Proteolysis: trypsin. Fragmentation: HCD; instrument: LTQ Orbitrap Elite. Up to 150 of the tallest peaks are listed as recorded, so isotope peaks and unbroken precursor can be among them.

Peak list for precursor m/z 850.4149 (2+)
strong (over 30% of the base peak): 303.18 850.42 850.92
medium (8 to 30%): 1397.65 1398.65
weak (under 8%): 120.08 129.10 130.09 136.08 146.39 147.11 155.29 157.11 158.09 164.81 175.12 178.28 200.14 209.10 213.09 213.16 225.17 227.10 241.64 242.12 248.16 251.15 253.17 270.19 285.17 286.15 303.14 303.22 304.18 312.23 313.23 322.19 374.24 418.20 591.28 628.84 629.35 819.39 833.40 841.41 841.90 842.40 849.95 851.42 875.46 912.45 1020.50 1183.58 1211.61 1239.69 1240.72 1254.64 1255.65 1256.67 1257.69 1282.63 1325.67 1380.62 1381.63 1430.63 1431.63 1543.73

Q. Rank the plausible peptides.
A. RLPSANMSYYVDQR (almost certain, 99%)

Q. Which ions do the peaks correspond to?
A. [(136.08, "imm Y"), (157.11, "y(1)-18"), (158.09, "y(1)-17"), (175.12, "y(1)"), (253.17, "b(2)-17"), (270.19, "b(2)"), (285.17, "y(2)-18"), (286.15, "y(2)-17"), (303.18, "y(2)"), (304.18, "y(2) 13C"), (418.20, "y(3)"), (841.41, "precursor-18(2+)"), (841.90, "precursor-17(2+)"), (842.40, "precursor-17(2+) 13C"), (1020.50, "b(9)"), (1183.58, "b(10)"), (1254.64, "a(11)"), (1282.63, "b(11)"), (1380.62, "b(12)-17"), (1381.63, "b(12)-17 13C"), (1397.65, "b(12)"), (1398.65, "b(12) 13C"), (1430.63, "y(12)"), (1431.63, "y(12) 13C"), (1543.73, "y(13)")]